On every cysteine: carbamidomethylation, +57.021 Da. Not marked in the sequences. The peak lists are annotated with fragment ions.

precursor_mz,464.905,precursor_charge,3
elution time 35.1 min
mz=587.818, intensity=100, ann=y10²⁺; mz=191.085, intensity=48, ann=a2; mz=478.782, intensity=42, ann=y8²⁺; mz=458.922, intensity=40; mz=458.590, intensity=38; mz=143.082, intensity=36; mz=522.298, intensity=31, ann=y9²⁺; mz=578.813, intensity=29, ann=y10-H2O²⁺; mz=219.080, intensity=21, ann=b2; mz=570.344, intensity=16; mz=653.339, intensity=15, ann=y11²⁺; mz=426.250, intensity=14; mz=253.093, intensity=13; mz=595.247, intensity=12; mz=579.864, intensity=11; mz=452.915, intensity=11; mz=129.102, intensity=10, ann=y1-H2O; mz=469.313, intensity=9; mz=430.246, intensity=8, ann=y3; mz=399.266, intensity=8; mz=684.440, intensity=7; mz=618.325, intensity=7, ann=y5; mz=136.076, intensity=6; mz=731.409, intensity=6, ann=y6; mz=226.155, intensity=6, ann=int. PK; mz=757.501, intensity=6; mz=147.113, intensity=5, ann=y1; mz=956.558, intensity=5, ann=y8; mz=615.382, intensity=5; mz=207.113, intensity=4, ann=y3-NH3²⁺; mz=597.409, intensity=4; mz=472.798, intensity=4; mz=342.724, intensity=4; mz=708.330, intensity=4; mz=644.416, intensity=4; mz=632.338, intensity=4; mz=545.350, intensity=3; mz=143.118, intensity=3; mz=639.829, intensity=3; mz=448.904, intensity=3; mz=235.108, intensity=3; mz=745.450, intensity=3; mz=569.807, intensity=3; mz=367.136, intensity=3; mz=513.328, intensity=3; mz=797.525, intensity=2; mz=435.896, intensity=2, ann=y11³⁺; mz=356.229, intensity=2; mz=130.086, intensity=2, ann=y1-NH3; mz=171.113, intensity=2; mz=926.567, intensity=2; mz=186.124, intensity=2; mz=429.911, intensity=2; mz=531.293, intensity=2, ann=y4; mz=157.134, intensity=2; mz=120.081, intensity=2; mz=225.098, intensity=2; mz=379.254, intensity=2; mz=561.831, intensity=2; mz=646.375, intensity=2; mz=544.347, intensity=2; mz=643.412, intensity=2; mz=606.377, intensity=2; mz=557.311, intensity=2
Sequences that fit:
- SMMSPKISTPWK - 99%
Mods: none
Elemental formula: C62H101N15O17S2
Share of listed intensity explained: 52%
Order not fixed by the main ion series: P5-K6, P10-W11

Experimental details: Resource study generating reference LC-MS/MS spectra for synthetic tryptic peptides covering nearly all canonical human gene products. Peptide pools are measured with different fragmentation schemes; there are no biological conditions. Sample conditions: run type: standard. Frag. method: HCD. Source: synthetic peptides.